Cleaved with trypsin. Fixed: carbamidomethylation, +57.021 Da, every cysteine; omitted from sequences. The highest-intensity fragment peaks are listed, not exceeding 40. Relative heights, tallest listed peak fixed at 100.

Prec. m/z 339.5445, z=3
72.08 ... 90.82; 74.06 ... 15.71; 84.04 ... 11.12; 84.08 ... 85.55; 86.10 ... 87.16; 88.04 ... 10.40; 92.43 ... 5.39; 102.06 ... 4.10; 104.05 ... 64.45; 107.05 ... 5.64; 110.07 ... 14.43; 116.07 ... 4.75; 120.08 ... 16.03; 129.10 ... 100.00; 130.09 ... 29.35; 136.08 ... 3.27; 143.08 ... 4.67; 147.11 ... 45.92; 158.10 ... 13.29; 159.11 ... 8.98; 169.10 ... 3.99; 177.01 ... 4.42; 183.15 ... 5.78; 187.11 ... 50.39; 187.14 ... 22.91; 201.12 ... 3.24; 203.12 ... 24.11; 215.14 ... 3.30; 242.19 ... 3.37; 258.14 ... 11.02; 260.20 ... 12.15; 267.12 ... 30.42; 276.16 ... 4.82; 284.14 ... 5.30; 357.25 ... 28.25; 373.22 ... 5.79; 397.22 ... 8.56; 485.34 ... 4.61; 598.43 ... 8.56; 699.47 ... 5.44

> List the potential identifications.
MVSTLKPLK (almost certain, 99%)

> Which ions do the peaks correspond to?
  147.11 y1 +K
  74.06 y1^2
  260.20 y2 +L
  357.25 y3 +P
  485.34 y4 +K
  598.43 y5 +L
  699.47 y6 +T
  129.10 y1-18
  130.09 y1-17
  242.19 y2-18
  203.12 a2
  159.11 int(VS-28)
  169.10 int(VS-18)
  187.11 int(VS)
  187.14 int(TL-28)
  215.14 int(TL)
  72.08 imm(V)
  84.08 imm(K-17)
  86.10 imm(L/I)
  104.05 imm(M)